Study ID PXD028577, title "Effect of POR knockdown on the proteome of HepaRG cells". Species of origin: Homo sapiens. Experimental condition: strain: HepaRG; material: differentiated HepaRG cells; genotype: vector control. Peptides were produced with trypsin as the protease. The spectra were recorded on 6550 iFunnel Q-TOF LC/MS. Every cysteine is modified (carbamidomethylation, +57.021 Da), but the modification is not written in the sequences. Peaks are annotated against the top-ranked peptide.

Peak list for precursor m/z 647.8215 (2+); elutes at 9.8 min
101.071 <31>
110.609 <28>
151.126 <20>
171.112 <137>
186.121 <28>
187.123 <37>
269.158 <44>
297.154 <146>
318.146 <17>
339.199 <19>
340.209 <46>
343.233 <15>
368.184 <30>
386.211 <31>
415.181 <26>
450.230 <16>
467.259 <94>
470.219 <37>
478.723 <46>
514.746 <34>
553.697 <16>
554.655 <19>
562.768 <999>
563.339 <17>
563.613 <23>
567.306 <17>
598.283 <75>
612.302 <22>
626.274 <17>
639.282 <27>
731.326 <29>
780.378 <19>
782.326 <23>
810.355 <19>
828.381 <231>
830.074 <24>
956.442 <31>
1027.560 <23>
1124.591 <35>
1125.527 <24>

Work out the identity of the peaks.
  101.071 imm. Q
  171.112 b2
  297.154 int(PAQ)
  339.199 b4
  386.211 y4
  450.230 b5-NH3
  467.259 b5
  470.219 y9-NH3²⁺
  478.723 y9²⁺
  562.768 y11²⁺
  598.283 y12²⁺
  626.274 y6-H2O
  731.326 y7
  780.378 b8
  810.355 y8-H2O
  828.381 y8
  956.442 y9

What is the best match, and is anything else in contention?
1) VAPAQPSEEGPGR [99%]